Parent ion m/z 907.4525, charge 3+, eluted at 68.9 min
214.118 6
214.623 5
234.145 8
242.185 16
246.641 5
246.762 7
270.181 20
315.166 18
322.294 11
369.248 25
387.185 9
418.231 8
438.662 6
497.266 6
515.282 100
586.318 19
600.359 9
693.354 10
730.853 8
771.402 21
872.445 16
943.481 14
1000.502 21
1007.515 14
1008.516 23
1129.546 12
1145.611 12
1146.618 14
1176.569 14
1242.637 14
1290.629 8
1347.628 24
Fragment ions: 234.145 y2 +SK, 418.231 y4 +PS, 515.282 y5 +P, 586.318 y6 +A, 771.402 y8 +GQ, 872.445 y9 +T, 943.481 y10 +A, 1000.502 y11 +G, 1129.546 y12 +E, 1242.637 y13 +L, 214.118 b3 +AAA, 315.166 b4 +T, 1007.515 b11, 497.266 y5-H2O
Peptide: AAATPEPAVAQPDSTALEGATGQAPPSSK
P(correct): 90%
Also possible: none in contention
Modified residues: none
Calculated mass: 2719.3301 Da
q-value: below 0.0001
Protein: CaM kinase-like vesicle-associated protein (Camkv, Q3UHL1)
Species: Mus musculus
Order not shown by the fragments: P5-Q11, P12-A16, G22-Q23, P26-S27, S28-K29

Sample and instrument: The specimen is from Mus musculus. Retinal proteomes of inherited retinal degeneration mouse models were compared with age- and sex-matched wild-type mice to find shared disease pathways and possible drug targets in retinitis pigmentosa. This set holds the rd10 cohort reared in darkness to postnatal day 28, then moved to cyclic light and sampled at postnatal day 38, with 6 rd10 and 6 wild-type retinas analysed by data-dependent acquisition. Experimental condition: material: retina; genotype: Pde6b rd10 homozygous; health: retinitis pigmentosa model; time: postnatal day 38; setting: dark rearing to postnatal day 28, then cyclic light rearing for 9 days; sex: male. The digesting enzyme was trypsin. Instrument and fragmentation method: Q Exactive, HCD.